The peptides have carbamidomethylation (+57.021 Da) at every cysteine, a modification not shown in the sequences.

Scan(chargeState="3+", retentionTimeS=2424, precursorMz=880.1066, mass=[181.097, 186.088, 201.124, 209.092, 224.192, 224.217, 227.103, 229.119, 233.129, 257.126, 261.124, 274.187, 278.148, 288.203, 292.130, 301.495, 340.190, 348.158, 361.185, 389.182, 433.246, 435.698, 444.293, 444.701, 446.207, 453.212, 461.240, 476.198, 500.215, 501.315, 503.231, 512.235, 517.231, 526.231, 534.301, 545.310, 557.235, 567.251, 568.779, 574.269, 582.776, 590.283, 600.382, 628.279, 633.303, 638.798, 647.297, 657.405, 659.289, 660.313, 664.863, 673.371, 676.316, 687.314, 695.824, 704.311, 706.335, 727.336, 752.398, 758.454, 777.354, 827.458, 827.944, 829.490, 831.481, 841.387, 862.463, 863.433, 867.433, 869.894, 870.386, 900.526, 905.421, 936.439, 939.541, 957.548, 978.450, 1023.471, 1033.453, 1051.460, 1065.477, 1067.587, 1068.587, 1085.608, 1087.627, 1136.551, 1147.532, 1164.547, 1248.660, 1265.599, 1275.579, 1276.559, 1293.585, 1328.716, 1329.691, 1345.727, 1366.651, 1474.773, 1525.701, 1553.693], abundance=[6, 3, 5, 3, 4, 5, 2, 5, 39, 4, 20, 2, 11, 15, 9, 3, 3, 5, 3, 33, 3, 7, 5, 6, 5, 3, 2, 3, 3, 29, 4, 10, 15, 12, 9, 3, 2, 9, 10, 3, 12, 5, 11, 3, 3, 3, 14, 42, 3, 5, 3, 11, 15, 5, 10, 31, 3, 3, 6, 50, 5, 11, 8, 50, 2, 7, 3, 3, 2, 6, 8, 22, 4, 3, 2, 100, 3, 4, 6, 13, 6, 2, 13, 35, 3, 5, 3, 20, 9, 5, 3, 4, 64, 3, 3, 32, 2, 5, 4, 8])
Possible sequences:
1) VESHNHPSYIEPYQGAATGVGGIVR 0.99
Modifications: none
Precursor mass error: +1.7 ppm
Share of listed intensity explained: 84%
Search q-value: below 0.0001
Protein: Phosphoribosylformylglycinamidine synthase subunit PurL (purL, A0ABY6I7X6)
Precursor neutral mass: 2637.298 Da
Fragment matches: internal QG = 186.088, a2 = 201.124, internal EP-H2O = 209.092, internal EP = 227.103, b2 = 229.119, internal PY-CO = 233.129, internal QGA = 257.126, internal PY = 261.124, y2 = 274.187, internal YQ = 292.130, internal IEP = 340.190, internal PSY = 348.158, internal PYQ = 389.182, b8-H2O(2+) = 435.698, y4 = 444.293, b8(2+) = 444.701, internal PYQG = 446.207, b4 = 453.212, internal PSYI = 461.240, internal SHNH = 476.198, y5 = 501.315, b9-H2O(2+) = 517.231, b9(2+) = 526.231, y12-H2O(2+) = 534.301, b5 = 567.251, b10-NH3(2+) = 574.269, b10(2+) = 582.776, internal PSYIE = 590.283, y6 = 600.382, b11(2+) = 647.297, y7 = 657.405, y14(2+) = 673.371, a6 = 676.316, b12-NH3(2+) = 687.314, b12(2+) = 695.824, b6 = 704.311, y8 = 758.454, b13(2+) = 777.354, y9 = 829.490, b14(2+) = 841.387, b15(2+) = 869.894, b8-H2O = 870.386, y10 = 900.526, b16(2+) = 905.421, y11-H2O = 939.541, y11 = 957.548, a9 = 1023.471, b9-H2O = 1033.453, b9 = 1051.460, y12-H2O = 1067.587, y12-NH3 = 1068.587, y12 = 1085.608, a10 = 1136.551, b10 = 1164.547, y13 = 1248.660, a11 = 1265.599, b11-H2O = 1275.579, b11-NH3 = 1276.559, b11 = 1293.585, y14 = 1345.727, y15 = 1474.773, a13 = 1525.701, b13 = 1553.693

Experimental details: Species sampled: Streptomyces peucetius subsp. caesius. The digestion used trypsin. Acquired on Q Exactive HF with HCD.